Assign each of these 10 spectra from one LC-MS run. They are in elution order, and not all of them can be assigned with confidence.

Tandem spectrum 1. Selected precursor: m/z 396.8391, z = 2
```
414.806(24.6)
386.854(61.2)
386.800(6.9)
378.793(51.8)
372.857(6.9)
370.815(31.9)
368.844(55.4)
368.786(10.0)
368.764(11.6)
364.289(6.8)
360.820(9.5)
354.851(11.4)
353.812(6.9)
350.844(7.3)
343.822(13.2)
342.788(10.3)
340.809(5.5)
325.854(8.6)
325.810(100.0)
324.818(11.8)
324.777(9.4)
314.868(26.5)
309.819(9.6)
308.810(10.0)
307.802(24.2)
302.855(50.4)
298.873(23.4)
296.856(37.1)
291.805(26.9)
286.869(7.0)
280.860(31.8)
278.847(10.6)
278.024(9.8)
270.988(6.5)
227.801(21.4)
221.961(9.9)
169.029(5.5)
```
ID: no reliable match

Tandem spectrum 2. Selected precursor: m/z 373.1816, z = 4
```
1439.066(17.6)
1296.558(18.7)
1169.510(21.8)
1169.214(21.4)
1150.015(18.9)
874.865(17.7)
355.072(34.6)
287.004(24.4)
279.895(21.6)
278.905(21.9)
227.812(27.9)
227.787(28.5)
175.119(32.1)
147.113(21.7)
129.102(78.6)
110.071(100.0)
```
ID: unknown

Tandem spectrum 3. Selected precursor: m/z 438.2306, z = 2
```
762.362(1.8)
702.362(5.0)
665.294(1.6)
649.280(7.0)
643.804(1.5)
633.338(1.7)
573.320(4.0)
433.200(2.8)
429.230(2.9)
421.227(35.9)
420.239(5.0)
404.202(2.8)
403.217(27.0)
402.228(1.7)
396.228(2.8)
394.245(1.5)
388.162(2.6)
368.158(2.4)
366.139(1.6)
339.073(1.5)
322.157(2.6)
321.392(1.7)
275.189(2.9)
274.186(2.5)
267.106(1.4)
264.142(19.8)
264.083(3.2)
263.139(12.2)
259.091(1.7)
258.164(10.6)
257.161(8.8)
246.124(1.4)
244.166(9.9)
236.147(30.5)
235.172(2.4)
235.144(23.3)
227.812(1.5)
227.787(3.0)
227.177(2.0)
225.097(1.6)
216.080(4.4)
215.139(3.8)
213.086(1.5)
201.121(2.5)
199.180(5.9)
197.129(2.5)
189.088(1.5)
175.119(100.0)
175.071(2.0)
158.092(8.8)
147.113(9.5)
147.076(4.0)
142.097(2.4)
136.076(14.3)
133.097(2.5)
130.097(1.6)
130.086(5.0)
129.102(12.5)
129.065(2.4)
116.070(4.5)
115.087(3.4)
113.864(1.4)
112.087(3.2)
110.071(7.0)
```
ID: unknown

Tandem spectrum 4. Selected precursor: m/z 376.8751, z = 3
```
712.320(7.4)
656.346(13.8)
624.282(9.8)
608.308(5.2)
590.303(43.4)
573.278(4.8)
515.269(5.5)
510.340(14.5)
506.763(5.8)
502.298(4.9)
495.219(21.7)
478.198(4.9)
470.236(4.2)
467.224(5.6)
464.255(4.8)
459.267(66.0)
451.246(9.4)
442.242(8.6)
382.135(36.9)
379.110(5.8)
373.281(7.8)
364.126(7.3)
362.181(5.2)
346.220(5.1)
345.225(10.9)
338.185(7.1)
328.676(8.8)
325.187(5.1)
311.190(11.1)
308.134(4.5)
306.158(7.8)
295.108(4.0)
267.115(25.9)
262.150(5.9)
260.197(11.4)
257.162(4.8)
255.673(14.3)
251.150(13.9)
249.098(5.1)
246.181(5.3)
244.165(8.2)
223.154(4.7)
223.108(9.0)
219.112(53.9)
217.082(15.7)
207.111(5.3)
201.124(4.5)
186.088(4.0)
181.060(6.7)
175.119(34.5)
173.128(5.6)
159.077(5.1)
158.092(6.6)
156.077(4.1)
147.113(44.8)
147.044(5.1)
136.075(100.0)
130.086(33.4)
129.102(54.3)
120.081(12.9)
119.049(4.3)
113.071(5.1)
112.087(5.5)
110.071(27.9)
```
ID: unknown

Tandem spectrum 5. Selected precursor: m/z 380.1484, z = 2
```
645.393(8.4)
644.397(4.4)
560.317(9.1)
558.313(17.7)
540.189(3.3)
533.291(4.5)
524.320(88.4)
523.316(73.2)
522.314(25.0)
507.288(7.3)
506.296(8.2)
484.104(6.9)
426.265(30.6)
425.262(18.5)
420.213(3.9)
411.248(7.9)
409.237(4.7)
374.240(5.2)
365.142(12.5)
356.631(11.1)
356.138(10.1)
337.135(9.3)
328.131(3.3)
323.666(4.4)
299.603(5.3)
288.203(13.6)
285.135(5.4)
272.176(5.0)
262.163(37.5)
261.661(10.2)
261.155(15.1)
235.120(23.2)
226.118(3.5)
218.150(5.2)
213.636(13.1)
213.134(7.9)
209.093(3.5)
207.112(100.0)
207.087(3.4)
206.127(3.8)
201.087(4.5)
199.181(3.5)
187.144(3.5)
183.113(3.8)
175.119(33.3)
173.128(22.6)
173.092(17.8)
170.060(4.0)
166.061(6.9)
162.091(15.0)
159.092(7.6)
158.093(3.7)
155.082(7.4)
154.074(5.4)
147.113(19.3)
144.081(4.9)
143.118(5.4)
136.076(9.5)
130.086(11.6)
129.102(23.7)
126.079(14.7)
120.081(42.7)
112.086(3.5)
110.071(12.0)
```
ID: unassigned

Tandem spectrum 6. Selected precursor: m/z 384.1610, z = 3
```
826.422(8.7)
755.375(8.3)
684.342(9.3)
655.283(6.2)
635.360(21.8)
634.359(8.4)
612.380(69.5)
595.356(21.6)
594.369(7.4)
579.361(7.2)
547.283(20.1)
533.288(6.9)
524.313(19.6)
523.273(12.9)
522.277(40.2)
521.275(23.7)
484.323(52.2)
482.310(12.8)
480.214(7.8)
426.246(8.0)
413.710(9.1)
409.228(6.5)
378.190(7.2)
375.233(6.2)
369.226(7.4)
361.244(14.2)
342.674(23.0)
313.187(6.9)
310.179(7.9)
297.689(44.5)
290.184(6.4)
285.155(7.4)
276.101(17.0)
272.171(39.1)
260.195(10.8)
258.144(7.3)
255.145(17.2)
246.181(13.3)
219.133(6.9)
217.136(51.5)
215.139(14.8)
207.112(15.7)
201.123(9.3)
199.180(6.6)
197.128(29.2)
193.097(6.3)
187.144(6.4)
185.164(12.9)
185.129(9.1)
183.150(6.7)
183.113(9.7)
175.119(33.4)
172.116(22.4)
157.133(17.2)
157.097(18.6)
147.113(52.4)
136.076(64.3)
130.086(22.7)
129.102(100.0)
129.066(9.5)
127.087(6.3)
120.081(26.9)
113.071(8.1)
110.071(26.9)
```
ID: none found

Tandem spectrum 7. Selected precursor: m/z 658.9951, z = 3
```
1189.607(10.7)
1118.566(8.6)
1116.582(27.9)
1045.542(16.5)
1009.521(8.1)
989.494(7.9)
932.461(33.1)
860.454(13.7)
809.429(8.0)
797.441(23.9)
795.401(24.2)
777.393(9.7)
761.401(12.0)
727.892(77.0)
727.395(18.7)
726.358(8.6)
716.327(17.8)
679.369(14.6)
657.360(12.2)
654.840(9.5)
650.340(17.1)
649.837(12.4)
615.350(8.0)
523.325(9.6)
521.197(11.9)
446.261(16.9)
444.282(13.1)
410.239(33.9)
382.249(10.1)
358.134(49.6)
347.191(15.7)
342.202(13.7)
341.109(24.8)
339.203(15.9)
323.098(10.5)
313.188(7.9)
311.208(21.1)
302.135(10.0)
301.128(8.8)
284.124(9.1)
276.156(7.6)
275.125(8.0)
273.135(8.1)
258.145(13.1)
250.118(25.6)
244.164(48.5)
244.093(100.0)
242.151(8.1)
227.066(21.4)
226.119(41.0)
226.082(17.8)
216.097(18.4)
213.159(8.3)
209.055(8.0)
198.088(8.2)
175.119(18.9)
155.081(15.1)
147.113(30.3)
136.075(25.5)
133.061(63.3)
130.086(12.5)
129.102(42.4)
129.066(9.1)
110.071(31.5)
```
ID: unknown
Seems to contain ions of: DQNYPGAIAIHHPNVAEK, 3+, precursor 658.67. Ions: y1 147.113, b2 244.093, y2 276.156, y3 347.191, b3 358.134, y4 446.261, b4 521.197, y6 657.360

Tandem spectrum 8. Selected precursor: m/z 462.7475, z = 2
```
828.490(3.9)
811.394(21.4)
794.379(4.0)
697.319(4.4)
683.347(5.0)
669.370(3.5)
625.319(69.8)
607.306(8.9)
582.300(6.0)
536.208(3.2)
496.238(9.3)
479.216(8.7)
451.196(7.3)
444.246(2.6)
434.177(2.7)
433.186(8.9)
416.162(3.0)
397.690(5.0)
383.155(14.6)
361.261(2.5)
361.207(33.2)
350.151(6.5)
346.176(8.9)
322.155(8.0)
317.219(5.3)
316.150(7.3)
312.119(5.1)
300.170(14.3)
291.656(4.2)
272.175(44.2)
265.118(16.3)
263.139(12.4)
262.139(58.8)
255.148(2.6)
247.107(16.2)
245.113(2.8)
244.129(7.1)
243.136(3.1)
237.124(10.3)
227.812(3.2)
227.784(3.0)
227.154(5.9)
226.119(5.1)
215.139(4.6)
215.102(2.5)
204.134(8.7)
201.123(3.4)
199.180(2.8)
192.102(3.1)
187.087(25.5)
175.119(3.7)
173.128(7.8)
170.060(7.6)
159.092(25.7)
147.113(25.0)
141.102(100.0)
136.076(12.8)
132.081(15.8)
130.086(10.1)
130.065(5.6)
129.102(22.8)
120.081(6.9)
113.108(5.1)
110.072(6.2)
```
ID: LWYTVDK
Probability correct: 0.90
Chemical formula: C45H65N9O12
Error: +5.6 ppm
Intensity explained: 60%
Fragment assignments:
y1: 147.113
y2: 262.139
y3: 361.207
y5: 625.319
y6: 811.394
b2: 300.170
y1-H2O: 129.102
y1-NH3: 130.086
y2-H2O: 244.129
y2-NH3: 245.113
y4-H2O: 444.246
y5-H2O: 607.306
y6-NH3^2: 397.690
a2: 272.175
TV-CO internal: 173.128
TV internal: 201.123
VD internal: 215.102
YT-CO internal: 237.124
YT-H2O internal: 247.107
YT internal: 265.118
TVD internal: 316.150
WY-CO internal: 322.155
WY internal: 350.151
WYT-H2O internal: 433.186
WYT internal: 451.196
YTVD internal: 479.216
imm(Y): 136.076
imm(W): 159.092

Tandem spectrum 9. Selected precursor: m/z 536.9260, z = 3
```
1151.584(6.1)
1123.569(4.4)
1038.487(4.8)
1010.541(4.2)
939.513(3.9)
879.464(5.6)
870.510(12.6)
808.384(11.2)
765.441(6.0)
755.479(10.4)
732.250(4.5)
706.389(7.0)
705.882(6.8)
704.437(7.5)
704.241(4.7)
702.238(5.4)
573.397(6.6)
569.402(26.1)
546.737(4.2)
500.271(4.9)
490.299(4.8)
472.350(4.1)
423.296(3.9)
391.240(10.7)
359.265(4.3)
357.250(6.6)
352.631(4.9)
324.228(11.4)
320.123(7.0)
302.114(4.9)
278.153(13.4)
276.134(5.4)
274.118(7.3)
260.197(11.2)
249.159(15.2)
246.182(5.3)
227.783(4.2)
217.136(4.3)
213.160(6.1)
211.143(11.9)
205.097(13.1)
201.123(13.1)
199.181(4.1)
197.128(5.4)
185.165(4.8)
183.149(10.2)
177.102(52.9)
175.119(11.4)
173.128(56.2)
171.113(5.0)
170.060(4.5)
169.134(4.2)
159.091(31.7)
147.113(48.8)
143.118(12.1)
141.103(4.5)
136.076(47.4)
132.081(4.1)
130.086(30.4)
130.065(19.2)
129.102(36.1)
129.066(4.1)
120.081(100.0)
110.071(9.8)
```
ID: unknown

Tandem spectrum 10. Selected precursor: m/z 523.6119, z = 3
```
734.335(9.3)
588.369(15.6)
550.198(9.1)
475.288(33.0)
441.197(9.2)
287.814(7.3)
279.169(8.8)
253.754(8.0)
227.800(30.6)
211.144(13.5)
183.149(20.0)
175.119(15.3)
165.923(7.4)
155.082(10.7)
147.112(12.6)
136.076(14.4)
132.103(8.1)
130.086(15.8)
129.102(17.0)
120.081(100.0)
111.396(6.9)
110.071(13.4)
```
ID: none found

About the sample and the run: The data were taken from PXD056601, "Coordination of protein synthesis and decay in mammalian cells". The sample material stems from Mus musculus. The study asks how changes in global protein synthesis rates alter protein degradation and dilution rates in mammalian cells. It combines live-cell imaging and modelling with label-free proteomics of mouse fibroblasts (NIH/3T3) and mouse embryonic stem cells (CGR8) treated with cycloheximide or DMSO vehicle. Enzyme used for proteolysis: trypsin. MS2 spectra: HCD, acquired on Orbitrap Exploris 480.